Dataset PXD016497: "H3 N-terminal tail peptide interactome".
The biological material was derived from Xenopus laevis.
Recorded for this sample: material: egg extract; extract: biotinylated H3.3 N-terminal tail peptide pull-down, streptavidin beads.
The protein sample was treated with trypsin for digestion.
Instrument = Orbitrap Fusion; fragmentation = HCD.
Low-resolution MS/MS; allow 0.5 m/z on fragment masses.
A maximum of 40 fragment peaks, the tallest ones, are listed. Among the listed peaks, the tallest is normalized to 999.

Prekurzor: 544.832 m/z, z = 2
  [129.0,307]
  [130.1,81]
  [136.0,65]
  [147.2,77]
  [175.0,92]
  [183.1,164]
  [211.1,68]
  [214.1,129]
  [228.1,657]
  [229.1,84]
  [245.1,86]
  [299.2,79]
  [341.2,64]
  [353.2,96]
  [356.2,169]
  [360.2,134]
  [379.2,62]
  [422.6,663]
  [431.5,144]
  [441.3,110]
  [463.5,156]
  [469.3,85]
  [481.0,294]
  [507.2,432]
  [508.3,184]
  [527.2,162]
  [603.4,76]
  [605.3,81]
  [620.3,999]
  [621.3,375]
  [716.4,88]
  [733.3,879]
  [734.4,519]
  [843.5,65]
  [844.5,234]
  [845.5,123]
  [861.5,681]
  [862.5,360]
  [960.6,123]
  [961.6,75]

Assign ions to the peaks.
129.0  b2
147.2  y1
211.1  b3-17
228.1  b3
356.2  b4
360.2  y3
431.5  y7^2+
469.3  b5
481.0  y8^2+
507.2  y4
508.3  y4 13C
603.4  y5-17
620.3  y5
621.3  y5 13C
716.4  y6-17
733.3  y6
734.4  y6 13C
843.5  y7-18
844.5  y7-17
845.5  y7-17 13C
861.5  y7
862.5  y7 13C
960.6  y8
961.6  y8 13C

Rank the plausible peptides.
GAVQIIFRGK, near certain

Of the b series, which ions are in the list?
b2, b3, b4 and b5.

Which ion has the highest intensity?
The m/z 620.3 peak is y5, meaning the last 5 residues (IFRGK), charge 1+.

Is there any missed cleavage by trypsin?
Number missed: 1, directly after R8.